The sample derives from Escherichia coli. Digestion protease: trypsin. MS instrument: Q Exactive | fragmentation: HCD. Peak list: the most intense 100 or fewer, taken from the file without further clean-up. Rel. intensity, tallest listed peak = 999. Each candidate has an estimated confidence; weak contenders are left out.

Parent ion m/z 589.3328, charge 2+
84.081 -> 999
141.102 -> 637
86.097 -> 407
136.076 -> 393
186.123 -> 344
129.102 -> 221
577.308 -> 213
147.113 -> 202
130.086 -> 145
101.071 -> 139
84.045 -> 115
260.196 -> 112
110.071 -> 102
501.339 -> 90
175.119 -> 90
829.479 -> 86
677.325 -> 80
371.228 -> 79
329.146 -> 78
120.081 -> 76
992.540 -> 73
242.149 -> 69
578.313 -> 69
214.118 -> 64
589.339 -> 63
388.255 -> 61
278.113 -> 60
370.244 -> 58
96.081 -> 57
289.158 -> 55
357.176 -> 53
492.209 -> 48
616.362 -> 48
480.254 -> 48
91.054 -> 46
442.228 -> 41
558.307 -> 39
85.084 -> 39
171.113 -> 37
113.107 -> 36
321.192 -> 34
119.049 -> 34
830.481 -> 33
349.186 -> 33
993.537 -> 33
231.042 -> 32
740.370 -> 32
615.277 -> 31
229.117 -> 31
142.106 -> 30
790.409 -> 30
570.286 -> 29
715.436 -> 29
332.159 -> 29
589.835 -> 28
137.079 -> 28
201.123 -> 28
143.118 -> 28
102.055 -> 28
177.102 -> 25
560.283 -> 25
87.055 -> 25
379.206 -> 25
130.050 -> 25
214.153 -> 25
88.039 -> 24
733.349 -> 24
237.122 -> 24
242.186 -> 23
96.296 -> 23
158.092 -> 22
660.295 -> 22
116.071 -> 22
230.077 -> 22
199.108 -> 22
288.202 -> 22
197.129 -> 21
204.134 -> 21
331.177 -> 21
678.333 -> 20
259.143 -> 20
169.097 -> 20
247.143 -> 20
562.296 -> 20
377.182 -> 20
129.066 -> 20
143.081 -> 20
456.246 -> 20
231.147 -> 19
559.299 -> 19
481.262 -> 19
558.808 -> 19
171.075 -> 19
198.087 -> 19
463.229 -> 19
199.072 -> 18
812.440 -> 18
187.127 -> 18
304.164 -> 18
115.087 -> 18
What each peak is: 147.113 [y1 +K], 260.196 [y2 +I], 388.255 [y3 +Q], 501.339 [y4 +I], 616.362 [y5 +D], 715.436 [y6 +V], 829.479 [y7 +N], 992.540 [y8 +Y], 186.123 [b1 +[Carbamidomethyl]-K], 349.186 [b2 +Y], 463.229 [b3 +N], 562.296 [b4 +V], 677.325 [b5 +D], 790.409 [b6 +I], 129.102 [y1-H2O], 130.086 [y1-NH3], 242.186 [y2-H2O], 370.244 [y3-H2O], 371.228 [y3-NH3], 331.177 [b2-H2O], 332.159 [b2-NH3], 660.295 [b5-NH3], 321.192 [a2], 329.146 [int NVD], 357.176 [int DIQ], 377.182 [int YNV], 442.228 [int NVDI], 456.246 [int VDIQ], 492.209 [int YNVD], 84.045 [Imm-Q-NH3], 84.081 [Imm-K-NH3], 86.097 [Imm-L/I], 87.055 [Imm-N], 88.039 [Imm-D], 101.071 [Imm-Q], 136.076 [Imm-Y], 85.084 [Imm-K-NH3 13C], 137.079 [Imm-Y 13C], 187.127 [b1 13C], 678.333 [b5 13C], 830.481 [y7 13C], 993.537 [y8 13C]
Candidate: [Carbamidomethyl]-KYNVDIQIK (moderate); K[Carbamidomethyl]YNVDIQIK (very weak)
These differ only in where the modification sits.
Source protein: Inhibitor of g-type lysozyme (pliG, P76002)
Precursor neutral mass: 1176.651 Da